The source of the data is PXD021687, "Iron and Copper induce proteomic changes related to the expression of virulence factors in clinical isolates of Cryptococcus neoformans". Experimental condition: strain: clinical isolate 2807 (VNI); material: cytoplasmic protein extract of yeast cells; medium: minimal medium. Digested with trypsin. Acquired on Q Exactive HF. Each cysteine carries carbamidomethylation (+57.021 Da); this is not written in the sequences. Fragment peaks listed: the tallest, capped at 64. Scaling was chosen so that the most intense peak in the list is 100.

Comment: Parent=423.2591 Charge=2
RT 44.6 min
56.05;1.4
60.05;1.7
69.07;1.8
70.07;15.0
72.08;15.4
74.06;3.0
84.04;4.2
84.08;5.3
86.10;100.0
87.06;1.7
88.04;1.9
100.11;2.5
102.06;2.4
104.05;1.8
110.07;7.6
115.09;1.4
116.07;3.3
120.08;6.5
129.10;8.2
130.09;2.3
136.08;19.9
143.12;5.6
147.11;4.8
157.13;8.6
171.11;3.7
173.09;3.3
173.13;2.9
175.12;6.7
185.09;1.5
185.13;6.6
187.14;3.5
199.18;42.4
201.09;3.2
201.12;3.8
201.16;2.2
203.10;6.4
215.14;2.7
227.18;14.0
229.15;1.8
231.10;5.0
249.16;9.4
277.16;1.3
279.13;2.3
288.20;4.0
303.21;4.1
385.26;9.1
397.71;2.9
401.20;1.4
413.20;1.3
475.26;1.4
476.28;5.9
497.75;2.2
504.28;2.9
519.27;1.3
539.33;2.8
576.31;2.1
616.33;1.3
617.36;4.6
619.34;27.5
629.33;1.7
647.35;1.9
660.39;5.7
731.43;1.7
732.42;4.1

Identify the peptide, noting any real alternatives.
IIE(me)STLR (fairly confident)

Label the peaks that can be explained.
60.05 is imm S, 74.06 is imm T, 86.10 is imm L/I, 175.12 is y1, 187.14 is internal-TL-CO, 199.18 is a2, 203.10 is internal-E(me)S-CO, 215.14 is internal-TL, 227.18 is b2, 231.10 is internal-E(me)S, 288.20 is y2, 476.28 is y4, 619.34 is y5, 732.42 is y6